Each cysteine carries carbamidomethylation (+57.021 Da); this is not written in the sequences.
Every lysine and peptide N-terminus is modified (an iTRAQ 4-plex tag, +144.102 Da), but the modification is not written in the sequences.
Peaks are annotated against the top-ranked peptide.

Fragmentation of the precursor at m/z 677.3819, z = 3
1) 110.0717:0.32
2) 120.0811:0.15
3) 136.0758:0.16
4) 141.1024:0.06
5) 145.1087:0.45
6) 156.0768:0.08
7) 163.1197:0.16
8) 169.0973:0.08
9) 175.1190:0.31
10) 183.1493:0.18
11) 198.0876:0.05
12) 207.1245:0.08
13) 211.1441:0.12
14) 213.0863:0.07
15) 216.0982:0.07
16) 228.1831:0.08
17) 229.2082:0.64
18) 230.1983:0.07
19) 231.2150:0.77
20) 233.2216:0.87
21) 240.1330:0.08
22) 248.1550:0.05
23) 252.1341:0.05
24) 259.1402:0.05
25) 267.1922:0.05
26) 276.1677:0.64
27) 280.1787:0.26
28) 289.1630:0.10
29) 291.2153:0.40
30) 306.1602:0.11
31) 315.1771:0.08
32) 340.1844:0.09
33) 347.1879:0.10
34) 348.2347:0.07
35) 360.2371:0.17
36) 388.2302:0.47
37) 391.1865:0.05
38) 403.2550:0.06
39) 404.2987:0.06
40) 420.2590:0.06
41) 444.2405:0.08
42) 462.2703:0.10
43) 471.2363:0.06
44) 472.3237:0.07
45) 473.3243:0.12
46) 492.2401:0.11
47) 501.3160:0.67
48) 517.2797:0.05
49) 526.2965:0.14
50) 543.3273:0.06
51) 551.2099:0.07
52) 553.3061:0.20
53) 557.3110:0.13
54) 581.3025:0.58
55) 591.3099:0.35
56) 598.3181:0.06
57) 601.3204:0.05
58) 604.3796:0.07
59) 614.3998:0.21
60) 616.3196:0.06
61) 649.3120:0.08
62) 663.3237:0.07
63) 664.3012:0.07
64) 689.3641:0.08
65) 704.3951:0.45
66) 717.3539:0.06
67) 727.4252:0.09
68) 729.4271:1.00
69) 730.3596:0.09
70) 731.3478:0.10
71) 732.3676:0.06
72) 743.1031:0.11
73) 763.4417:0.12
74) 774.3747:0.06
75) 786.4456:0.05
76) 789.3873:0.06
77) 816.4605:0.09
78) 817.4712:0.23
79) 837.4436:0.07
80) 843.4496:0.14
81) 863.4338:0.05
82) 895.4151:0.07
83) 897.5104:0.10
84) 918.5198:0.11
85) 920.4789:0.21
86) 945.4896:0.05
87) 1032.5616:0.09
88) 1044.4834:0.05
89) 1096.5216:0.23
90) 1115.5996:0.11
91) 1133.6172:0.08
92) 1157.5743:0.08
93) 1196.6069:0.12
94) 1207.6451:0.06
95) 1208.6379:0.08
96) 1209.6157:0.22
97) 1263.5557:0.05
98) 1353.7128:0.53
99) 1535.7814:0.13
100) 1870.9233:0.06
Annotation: 175.1190 [y1], 276.1677 [y2], 492.2401 [y4], 591.3099 [y5], 704.3951 [y6], 817.4712 [y7], 918.5198 [y8], 1032.5616 [y9], 1133.6172 [y10], 289.1630 [b2], 388.2302 [b3], 501.3160 [b4], 614.3998 [b5], 729.4271 [b6], 897.5104 [b8], 259.1402 [y2-17], 1115.5996 [y10-18], 360.2371 [a3], 473.3243 [a4], 598.3181 [internal PATNTL], 145.1087 [cleaved tag]
First choice: GSVLIDPATNTLIVTDTR
How sure: confident, 99%
Not ruled out: none found
Elemental formula: C85[13C]3H152N23[15N]O30; Calculated mass: 2029.1177 Da; Protein: Type IV pilus biogenesis and competence protein PilQ (pilQ, P35819); Species: Neisseria gonorrhoeae; Neutral mass: 2029.124 Da

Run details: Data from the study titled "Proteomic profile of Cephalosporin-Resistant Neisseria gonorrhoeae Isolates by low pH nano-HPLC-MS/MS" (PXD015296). The analysed material came from Neisseria gonorrhoeae. Cells grown 20 h on GC agar, lysed in urea/SDS with sonication, reduced, alkylated, acetone-precipitated, trypsin-digested, iTRAQ 4plex labelled and pooled; high-pH RP fractionation into 12 fractions; nano-LC C18 on Q Exactive. Sample conditions: material: cells; medium: GC agar; time: 20 h growth; extract: whole-cell lysate, tryptic peptides; itraq channels: reference strain ATCC 49226 (114) and three cephalosporin-resistant clinical isolates (115, 116, 117). Digestion enzyme: trypsin. Instrument of acquisition: Q Exactive.